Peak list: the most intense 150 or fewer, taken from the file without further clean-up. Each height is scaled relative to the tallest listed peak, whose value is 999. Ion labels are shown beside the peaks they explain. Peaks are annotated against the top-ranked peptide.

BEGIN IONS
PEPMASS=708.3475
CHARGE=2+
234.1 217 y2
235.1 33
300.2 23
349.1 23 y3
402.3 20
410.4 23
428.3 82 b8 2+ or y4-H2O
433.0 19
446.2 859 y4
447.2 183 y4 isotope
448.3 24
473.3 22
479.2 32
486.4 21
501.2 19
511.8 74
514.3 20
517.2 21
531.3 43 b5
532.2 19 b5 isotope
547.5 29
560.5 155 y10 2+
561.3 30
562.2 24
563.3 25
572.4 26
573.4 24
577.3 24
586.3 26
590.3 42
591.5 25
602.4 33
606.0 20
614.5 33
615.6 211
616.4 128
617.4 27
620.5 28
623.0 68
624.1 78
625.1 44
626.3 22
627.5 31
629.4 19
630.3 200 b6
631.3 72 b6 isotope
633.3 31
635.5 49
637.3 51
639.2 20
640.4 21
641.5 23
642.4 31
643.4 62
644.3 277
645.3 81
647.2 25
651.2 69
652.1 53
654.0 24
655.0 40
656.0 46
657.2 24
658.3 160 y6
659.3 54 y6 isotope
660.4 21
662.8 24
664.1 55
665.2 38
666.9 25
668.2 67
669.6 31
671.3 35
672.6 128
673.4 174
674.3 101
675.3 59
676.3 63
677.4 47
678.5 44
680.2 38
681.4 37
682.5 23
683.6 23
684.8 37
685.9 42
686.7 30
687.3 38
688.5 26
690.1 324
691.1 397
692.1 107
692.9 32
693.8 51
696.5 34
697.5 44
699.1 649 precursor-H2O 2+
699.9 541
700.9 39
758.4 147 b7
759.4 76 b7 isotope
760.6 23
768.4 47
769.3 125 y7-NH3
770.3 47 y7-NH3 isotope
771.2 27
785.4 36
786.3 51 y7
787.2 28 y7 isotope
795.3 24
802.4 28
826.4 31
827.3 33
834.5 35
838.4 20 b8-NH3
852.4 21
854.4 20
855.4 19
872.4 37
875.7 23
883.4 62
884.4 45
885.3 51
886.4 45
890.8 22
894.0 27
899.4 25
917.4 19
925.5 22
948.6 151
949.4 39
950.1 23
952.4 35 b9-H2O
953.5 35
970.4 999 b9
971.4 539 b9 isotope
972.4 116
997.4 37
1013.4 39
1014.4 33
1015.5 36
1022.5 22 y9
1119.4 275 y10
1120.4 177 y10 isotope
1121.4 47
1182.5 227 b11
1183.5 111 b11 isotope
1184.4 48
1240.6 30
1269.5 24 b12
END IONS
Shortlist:
  APQPHVQPDPDSK: 99%
Chemical formula: C61H94N18O21
Calculated mass: 1414.6841 Da
Backbone bonds with an ion: 9 of 12
Neutral mass: 1414.680 Da

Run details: Origin (species): Magallana gigas. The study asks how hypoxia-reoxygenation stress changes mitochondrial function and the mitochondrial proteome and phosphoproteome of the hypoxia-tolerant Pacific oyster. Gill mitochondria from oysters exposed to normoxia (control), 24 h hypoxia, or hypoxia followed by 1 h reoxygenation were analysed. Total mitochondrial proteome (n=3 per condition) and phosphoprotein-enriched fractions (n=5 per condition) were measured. Conditions of this sample: material: gill mitochondria; extract: phosphoprotein-enriched mitochondrial proteins. The protease here was trypsin. Fragment tolerance: 0.5 m/z.